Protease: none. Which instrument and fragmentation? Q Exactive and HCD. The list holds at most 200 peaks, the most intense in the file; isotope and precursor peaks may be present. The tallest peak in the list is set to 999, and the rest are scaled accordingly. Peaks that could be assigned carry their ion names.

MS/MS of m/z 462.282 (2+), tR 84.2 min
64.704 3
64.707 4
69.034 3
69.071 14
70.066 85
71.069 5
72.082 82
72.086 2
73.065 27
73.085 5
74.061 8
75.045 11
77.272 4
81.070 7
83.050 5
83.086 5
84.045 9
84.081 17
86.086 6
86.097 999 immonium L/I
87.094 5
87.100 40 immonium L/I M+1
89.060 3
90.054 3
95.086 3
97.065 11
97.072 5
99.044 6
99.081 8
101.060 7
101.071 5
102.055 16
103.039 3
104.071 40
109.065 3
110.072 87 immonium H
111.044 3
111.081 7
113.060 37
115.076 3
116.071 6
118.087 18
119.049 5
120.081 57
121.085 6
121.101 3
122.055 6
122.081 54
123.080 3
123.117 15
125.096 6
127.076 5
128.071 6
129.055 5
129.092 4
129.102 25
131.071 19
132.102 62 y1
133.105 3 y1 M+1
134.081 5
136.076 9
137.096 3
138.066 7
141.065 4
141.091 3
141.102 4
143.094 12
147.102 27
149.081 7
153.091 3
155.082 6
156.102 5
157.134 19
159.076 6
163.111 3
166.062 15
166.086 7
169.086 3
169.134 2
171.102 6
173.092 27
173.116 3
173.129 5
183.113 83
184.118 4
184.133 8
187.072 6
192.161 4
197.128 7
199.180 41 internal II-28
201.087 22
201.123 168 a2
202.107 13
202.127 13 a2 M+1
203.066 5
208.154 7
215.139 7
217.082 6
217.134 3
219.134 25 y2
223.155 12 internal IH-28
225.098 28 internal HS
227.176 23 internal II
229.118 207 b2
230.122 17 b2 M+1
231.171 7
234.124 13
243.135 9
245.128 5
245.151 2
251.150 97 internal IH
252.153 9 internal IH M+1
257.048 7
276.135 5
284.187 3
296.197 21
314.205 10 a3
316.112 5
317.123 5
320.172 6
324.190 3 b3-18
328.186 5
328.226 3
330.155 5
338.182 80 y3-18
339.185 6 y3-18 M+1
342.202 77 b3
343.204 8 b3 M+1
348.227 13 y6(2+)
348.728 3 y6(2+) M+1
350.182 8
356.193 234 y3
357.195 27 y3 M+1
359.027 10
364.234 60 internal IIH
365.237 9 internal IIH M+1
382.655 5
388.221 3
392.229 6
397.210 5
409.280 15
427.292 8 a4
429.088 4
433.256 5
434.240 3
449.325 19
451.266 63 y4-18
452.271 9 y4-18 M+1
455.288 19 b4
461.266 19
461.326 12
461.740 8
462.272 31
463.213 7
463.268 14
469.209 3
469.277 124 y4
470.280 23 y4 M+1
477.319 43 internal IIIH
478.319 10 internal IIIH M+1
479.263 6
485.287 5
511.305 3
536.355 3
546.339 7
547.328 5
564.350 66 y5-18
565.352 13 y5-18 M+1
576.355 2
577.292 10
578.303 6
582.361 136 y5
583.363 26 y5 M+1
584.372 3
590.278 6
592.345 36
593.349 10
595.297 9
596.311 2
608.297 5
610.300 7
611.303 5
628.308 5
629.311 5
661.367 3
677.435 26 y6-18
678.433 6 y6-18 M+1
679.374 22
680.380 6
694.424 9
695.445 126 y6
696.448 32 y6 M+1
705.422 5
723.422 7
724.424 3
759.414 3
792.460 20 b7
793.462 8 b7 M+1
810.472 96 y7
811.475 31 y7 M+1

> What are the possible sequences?
LDIIIHSL (confidence 99%)